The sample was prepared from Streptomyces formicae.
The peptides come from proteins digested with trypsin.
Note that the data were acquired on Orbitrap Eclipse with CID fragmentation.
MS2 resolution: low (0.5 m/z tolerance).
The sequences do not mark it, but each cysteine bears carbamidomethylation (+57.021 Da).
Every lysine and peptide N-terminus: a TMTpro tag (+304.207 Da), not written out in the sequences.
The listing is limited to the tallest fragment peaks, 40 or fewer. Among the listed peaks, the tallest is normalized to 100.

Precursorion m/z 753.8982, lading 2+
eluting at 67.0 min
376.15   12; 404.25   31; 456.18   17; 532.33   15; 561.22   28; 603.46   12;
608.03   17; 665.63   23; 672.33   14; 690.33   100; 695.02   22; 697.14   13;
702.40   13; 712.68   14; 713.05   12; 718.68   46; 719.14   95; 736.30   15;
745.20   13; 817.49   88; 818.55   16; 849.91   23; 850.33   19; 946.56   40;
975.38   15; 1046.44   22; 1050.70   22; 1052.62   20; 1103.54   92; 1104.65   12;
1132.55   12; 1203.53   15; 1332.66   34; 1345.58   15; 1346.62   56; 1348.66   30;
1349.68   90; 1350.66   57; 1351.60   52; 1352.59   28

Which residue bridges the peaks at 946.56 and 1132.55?
The spacing of 185.99 matches tryptophan (W), whose residue mass is 186.08.

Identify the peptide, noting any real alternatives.
  VGAAVDEWAER | 99%

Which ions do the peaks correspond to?
376.15 (a1+), 404.25 (b1+), 532.33 (b3+), 561.22 (y4+), 603.46 (b4+), 672.33 (y5-H2O+), 690.33 (y5+), 702.40 (b5+), 745.20 (precursor-H2O++), 817.49 (b6+), 818.55 (b6+ 13C), 946.56 (b7+), 975.38 (y8+), 1046.44 (y9+), 1103.54 (y10+), 1104.65 (y10+ 13C), 1132.55 (b8+), 1203.53 (b9+), 1332.66 (b10+)